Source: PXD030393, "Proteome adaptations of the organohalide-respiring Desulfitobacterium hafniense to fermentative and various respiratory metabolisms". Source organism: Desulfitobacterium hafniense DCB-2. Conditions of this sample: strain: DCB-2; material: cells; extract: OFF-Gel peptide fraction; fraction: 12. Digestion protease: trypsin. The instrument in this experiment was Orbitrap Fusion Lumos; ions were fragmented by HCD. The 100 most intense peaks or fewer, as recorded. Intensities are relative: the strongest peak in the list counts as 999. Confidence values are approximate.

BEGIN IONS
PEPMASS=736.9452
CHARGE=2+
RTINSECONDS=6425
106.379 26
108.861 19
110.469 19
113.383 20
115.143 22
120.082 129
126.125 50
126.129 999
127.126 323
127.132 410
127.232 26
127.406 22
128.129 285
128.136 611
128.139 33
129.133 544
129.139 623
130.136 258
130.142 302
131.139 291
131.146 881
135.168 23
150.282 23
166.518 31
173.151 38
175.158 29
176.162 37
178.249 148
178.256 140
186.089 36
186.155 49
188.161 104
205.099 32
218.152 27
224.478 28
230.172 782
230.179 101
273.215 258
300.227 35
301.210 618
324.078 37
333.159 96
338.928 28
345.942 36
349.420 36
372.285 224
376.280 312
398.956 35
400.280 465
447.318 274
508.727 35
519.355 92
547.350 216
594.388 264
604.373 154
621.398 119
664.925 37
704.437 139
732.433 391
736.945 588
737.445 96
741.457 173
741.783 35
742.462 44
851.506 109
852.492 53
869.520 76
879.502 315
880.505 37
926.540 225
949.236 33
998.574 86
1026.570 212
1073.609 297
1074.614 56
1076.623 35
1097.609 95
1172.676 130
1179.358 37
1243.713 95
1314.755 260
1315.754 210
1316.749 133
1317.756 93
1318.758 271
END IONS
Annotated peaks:
376.280,y1 +K[TMT6plex]
447.318,y2 +A
594.388,y3 +F
741.457,y4 +F
869.520,y5 +Q
926.540,y6 +G
1073.609,y7 +F
1172.676,y8 +V
301.210,b1 +[TMT6plex]-A
400.280,b2 +V
547.350,b3 +F
604.373,b4 +G
732.433,b5 +Q
879.502,b6 +F
1026.570,b7 +F
1097.609,b8 +A
852.492,y5-17
273.215,a1
372.285,a2
519.355,a3
704.437,a5
851.506,a6
998.574,a7
736.945,prec^2+
186.089,int GQ
205.099,int FG
333.159,int FGQ
120.082,imm(F)
230.172,whole tag
126.125,reporter
126.129,reporter
127.126,reporter
127.132,reporter
128.129,reporter
128.136,reporter
128.139,reporter
129.133,reporter
129.139,reporter
130.136,reporter
130.142,reporter
131.139,reporter
131.146,reporter
737.445,prec^2+ M+1
742.462,y4 M+1
880.505,b6 M+1
1074.614,y7 M+1
Proposed sequence: [TMT6plex]-AVFGQFFAK[TMT6plex] (confidence 0.99)
Modified residues: a TMT 6/10/11-plex tag on the N-terminus and a TMT 6/10/11-plex tag on K9 | Monoisotopic mass: 1471.8593 Da | Precursor mass error: +11.2 ppm | Explained intensity: 83% | Bond coverage: 8 of 8 | Source protein: VUT family protein (Dhaf_3218, B8G1I5) | Precursor neutral mass: 1471.876 Da | Specificity: one end was not made by the enzyme | Order not shown by the fragments: none